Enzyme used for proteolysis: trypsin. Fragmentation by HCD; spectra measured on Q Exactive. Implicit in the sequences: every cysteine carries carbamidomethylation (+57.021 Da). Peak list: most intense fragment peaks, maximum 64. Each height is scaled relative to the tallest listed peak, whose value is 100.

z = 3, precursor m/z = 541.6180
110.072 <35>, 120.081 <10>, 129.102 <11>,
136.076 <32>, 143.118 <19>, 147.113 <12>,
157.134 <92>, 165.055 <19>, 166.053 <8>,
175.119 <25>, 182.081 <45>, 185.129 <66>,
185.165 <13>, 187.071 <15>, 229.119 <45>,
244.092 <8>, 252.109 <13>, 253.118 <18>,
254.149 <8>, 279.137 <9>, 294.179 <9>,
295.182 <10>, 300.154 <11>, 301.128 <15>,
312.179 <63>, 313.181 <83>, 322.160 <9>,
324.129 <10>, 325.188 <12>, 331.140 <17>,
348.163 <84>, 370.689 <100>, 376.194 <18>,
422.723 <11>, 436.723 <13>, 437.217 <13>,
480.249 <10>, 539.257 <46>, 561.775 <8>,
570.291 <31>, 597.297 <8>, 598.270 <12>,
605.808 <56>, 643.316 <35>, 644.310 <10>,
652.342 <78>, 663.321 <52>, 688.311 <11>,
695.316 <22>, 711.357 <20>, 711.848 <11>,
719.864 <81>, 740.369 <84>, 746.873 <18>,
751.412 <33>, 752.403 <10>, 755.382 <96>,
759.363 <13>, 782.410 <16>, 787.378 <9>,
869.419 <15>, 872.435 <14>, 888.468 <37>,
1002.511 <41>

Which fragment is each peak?
755.382 (y13 2+) | 157.134 (a2) | 719.864 (y12 2+) | 652.342 (y5) | 185.129 (b2) | 605.808 (y10 2+) | 663.321 (y11 2+) | 539.257 (y4) | 229.119 (LD internal) | 1002.511 (y8) | 888.468 (y7) | 110.072 (immonium H) | 751.412 (y6) | 136.076 (immonium Y) | 570.291 (y9 2+) | 175.119 (y1) | 711.357 (y12-NH3 2+) | 376.194 (y3) | 746.873 (y13-NH3 2+) | 187.071 (DA internal) | 872.435 (b8) | 252.109 (HN internal) | 437.217 (LDAH internal) | 436.723 (b8 2+) | 300.154 (ALD internal) | 324.129 (DAH internal) | 597.297 (y10-NH3 2+) | 561.775 (y9-NH3 2+)

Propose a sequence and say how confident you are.
* IALDAHNHVLYSNR (very high, 99%)

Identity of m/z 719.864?
m/z 719.864 is y12 2+: the last 12 residues (LDAHNHVLYSNR), charge 2+.

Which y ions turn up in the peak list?
y1, y3, y4, y5, y6, y7, y8, y9, y10, y11, y12 and y13.